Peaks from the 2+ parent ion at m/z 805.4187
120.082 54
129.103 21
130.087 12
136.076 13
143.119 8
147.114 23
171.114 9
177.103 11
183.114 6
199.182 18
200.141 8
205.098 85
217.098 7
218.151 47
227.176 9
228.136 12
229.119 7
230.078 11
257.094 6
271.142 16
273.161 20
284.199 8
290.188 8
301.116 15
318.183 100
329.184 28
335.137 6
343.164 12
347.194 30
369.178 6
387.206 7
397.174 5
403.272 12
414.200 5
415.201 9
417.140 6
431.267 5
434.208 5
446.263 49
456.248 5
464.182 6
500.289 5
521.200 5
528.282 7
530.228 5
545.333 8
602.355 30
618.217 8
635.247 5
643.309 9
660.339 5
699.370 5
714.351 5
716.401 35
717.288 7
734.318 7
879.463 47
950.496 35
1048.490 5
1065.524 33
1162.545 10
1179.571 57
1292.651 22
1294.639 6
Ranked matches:
1. FGLLNDAYNGVVEAK (99%)
Chemical formula: C73H112N18O23
Monoisotopic mass: 1608.8148 Da
Intensity explained: 89%
Backbone bonds with an ion: 13 of 14
Protein's organism: Candida albicans
Precursor neutral mass: 1608.823 Da
Peak labels:
Imm-F: 120.082
y1-H2O: 129.103
y1-NH3: 130.087
Imm-Y: 136.076
internal GL-CO: 143.119
y1: 147.114
internal GL: 171.114
a2: 177.103
internal LL-CO: 199.182
y2-H2O: 200.141
b2: 205.098
y2: 218.151
internal LL: 227.176
internal LN: 228.136
internal VE: 229.119
internal ND: 230.078
internal NGV: 271.142
internal GLL: 284.199
a3: 290.188
internal NDA: 301.116
b3: 318.183
y3-H2O: 329.184
internal YNG: 335.137
internal LND: 343.164
y3: 347.194
a4: 403.272
internal LNDA: 414.200
b4: 431.267
internal YNGV: 434.208
y4: 446.263
internal LLND: 456.248
internal NDAY: 464.182
b5-NH3: 528.282
y5: 545.333
y6: 602.355
b6-NH3: 643.309
b6: 660.339
y7-NH3: 699.370
b7-NH3: 714.351
y7: 716.401
y8: 879.463
y9: 950.496
y10: 1065.524
y11-NH3: 1162.545
y11: 1179.571
y12: 1292.651

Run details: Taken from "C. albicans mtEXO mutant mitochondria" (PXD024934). Source organism: Candida albicans. Recorded for this sample: material: isolated mitochondria; extract: FASP trypsin digest. Protease: trypsin. The instrument in this experiment was LTQ Orbitrap Elite; ions were fragmented by HCD.